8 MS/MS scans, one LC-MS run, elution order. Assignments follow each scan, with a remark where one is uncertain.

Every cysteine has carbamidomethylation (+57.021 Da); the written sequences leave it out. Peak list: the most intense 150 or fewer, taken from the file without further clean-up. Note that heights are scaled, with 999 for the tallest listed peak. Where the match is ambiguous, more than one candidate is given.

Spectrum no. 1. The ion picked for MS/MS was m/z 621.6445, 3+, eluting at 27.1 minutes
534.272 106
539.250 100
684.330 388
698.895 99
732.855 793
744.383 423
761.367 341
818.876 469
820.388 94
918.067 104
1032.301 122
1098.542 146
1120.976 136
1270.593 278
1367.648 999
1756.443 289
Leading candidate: IIDGPPSSSAGHPEEIEK [strong, 90%]
Mods: none
Theoretical neutral mass: 1861.9058 Da
Explained intensity: 76%
Matched peaks:
684.330: y13^2+
732.855: y14^2+
744.383: y6
761.367: y15^2+
818.876: y16^2+
1270.593: y12
1367.648: y13

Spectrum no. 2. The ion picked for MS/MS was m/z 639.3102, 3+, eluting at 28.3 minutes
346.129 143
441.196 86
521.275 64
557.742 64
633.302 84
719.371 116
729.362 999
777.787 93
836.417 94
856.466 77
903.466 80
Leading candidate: DETLPDEEGM[Oxidation]NRPAVVK [weak, 60%]; or other [weak, 40%]
Matched peaks:
346.129: b3
441.196: b4-H2O
633.302: precursor-H2O^3+
729.362: y13^2+
836.417: y15^2+

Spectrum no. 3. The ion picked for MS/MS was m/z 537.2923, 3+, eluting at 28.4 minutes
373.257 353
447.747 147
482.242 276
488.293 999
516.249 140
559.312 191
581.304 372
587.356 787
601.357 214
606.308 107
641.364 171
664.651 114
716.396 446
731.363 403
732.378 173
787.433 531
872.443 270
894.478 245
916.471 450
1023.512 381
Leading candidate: TKDHVIEAEVDVVR [very strong, 99%]
Mods: none
Theoretical neutral mass: 1608.8471 Da
Explained intensity: 71%
Matched peaks:
373.257: y3
482.242: b4
488.293: y4
581.304: b5
587.356: y5
716.396: y6
787.433: y7
894.478: b8
916.471: y8
1023.512: b9

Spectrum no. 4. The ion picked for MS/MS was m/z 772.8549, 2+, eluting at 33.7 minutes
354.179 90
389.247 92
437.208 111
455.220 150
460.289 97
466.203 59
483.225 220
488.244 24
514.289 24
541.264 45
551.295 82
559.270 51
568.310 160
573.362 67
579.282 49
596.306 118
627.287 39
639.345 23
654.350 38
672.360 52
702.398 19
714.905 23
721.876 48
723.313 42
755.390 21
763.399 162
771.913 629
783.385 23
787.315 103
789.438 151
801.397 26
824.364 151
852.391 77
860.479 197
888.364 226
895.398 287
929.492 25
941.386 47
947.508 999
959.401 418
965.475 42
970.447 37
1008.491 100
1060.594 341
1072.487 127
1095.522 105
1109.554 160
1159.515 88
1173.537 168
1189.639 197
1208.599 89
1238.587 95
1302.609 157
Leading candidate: ELETLATCGM[Oxidation]FEK [very strong, 99%]
Mods: oxidation on M10
Theoretical neutral mass: 1543.6898 Da
Explained intensity: 28%
Matched peaks:
455.220: b4-H2O
627.287: y5
639.345: b6-H2O
723.313: y6-CH4SO
787.315: y6
824.364: y7-CH4SO
888.364: y7
895.398: y8-CH4SO
941.386: y8-H2O
959.401: y8
1008.491: y9-CH4SO
1072.487: y9
1173.537: y10
1238.587: y11-CH4SO

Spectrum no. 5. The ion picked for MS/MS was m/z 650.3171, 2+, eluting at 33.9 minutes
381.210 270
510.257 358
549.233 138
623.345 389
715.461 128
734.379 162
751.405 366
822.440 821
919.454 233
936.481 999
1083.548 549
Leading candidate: DTFNAQIEAYK [very strong, 99%]
Mods: none
Theoretical neutral mass: 1298.6143 Da
Explained intensity: 97%
Matched peaks:
381.210: y3
510.257: y4
549.233: b5
623.345: y5
734.379: y6-NH3
751.405: y6
822.440: y7
919.454: y8-NH3
936.481: y8
1083.548: y9

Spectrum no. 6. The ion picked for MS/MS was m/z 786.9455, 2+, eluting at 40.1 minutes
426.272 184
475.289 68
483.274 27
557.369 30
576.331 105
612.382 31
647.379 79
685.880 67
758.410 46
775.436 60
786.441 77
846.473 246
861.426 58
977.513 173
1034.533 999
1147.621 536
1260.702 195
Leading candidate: ALQLLGMAQATGLSAK [very strong, 99%]
Mods: none
Theoretical neutral mass: 1571.8705 Da
Explained intensity: 93%
Matched peaks:
426.272: b4
475.289: y5
576.331: y6
647.379: y7
685.880: y14-H2O^2+
758.410: y8-NH3
775.436: y8
846.473: y9
977.513: y10
1034.533: y11
1147.621: y12
1260.702: y13

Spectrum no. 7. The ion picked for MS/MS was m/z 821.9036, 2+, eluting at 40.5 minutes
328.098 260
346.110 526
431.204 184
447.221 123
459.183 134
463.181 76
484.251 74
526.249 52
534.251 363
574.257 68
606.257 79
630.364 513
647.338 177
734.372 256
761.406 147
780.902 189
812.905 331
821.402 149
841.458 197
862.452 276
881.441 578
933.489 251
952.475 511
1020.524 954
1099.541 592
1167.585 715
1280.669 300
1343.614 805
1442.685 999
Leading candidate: TVVDEFAFSISGENK [very strong, 99%]
Mods: none
Theoretical neutral mass: 1641.7886 Da
Explained intensity: 49%
Matched peaks:
447.221: y4
463.181: int(DEFA)
526.249: b5-H2O
534.251: y5
647.338: y6
734.372: y7
812.905: precursor-H2O^2+
881.441: y8
952.475: y9
1099.541: y10
1343.614: y12
1442.685: y13

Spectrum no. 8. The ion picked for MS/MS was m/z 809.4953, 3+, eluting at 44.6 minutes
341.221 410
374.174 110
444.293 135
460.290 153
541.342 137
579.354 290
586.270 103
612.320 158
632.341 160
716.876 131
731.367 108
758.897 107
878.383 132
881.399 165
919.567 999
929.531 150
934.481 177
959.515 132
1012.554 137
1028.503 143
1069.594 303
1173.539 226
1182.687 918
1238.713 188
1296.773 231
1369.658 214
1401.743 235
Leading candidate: VAIGSLLKDDGILVIPTLPAVPPK [strong, 90%]
Mods: none
Theoretical neutral mass: 2425.4560 Da
Explained intensity: 53%
Matched peaks:
341.221: b4
460.290: y9^2+
541.342: b6
579.354: int(PTLPAV)
919.567: y9
1012.554: b10
1069.594: b11
1182.687: b12

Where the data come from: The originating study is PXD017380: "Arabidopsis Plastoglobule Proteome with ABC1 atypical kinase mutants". The sample was prepared from Arabidopsis thaliana. The proteins had been digested by trypsin. The experiment used Q Exactive as its mass spectrometer.